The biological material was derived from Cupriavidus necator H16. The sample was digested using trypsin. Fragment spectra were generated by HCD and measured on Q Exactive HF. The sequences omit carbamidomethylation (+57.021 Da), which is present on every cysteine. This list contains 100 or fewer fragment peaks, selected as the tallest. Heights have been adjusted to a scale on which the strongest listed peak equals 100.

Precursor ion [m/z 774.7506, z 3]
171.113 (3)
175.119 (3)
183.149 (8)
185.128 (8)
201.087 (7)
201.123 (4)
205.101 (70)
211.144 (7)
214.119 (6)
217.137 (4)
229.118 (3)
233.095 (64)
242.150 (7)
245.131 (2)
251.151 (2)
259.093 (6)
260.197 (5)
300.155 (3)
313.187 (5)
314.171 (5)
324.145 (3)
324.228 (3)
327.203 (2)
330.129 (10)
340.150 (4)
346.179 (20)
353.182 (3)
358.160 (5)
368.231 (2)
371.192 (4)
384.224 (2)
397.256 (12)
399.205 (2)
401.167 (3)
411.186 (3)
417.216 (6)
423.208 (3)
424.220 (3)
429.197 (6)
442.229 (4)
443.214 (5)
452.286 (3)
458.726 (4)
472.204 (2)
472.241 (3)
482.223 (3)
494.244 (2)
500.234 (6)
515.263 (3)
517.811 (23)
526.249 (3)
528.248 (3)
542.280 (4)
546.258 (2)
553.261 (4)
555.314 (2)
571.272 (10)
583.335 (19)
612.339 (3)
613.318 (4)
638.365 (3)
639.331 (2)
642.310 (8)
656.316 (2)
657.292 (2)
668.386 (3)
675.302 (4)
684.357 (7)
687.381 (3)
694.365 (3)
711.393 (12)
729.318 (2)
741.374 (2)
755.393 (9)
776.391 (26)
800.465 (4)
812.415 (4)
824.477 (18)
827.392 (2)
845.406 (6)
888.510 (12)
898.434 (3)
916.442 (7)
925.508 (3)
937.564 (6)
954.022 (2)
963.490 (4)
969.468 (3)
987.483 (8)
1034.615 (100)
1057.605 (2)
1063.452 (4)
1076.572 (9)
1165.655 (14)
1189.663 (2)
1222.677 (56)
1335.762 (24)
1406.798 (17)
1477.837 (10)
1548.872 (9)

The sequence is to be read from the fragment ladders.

The neutral mass is 2321.230 Da for the 3+ precursor at m/z 774.7506.

y ions: C-terminus first, starting mass water plus a proton (19.018):
y2 260.197: +241.179 = a gap that fits K + L/I (order open)
y3 397.256: +137.059 = H
y4 583.335: +186.079 = W
y5 711.393: +128.058 = Q
y6 824.477: +113.084 = L/I
y7 937.564: +113.087 = L/I
y8 1034.615: +97.051 = P
y9 1165.655: +131.040 = M
y10 1222.677: +57.022 = G
y11 1335.762: +113.085 = L/I
y12 1406.798: +71.036 = A
y13 1477.837: +71.039 = A
y14 1548.872: +71.035 = A
Last y ion to MH+: 773.37 = an open gap

b ladder (N-terminus first), start = proton (1.007):
b2 233.095: +232.088 = a gap that fits M + T (order open)
b3 346.179: +113.084 = L/I
b4 417.216: +71.037 = A
b5 546.258: +129.042 = E
b6 675.302: +129.044 = E
b8 845.406: +170.104 = a gap that fits A + V, or G + L/I (order open)
b9 916.442: +71.036 = A
b10 987.483: +71.041 = A

b 675.302 plus y 1548.872 differs from the neutral mass plus two protons by 99.07 = V

The steps fix {232.088}LAEEVAAALGMPLLQWH{241.179}, where a mass stands for residues that they leave open. Read L as L or I.

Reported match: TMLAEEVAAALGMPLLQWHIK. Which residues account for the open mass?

TM accounts for the 232.088 gap (calc. 232.088).
IK accounts for the 241.179 gap (calc. 241.179).
Total: 2321.228 Da calculated, 2321.230 Da from the precursor.

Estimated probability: 99%
Fragment annotation: int(VA) (171.113), int(PL-CO) (183.149), int(LA) (185.128), int(AE) (201.087), int(EV-CO) (201.123), a2 (205.101), int(PL) (211.144), int(AAA) (214.119), int(ML-CO) (217.137), int(EV) (229.118), b2 (233.095), int(LQ) (242.150), int(ML) (245.131), int(HI) (251.151), int(EE) (259.093), y2 (260.197), int(EVA) (300.155), int(VAAA) (313.187), int(LAE) (314.171), int(WH) (324.145), int(PLL) (324.228), int(AAAL) (327.203), int(AEE) (330.129), int(EEV-H2O) (340.150), b3 (346.179), int(EEV) (358.160), int(EVAA) (371.192), y3 (397.256), b4-H2O (399.205), b4 (417.216), int(AEEV) (429.197), int(LAEE) (443.214), int(PLLQ) (452.286), y8++ (517.811), b5-H2O (528.248), b5 (546.258), y4 (583.335), int(PLLQW) (638.365), b6-H2O (657.292), y11++ (668.386), b6 (675.302), y5-NH3 (694.365), y5 (711.393), y6 (824.477), b8-H2O (827.392), b8 (845.406), b9-H2O (898.434), b9 (916.442), y7 (937.564), b10-H2O (969.468), b10 (987.483), y8 (1034.615), y9 (1165.655), y10 (1222.677), y11 (1335.762), y12 (1406.798), y13 (1477.837), y14 (1548.872)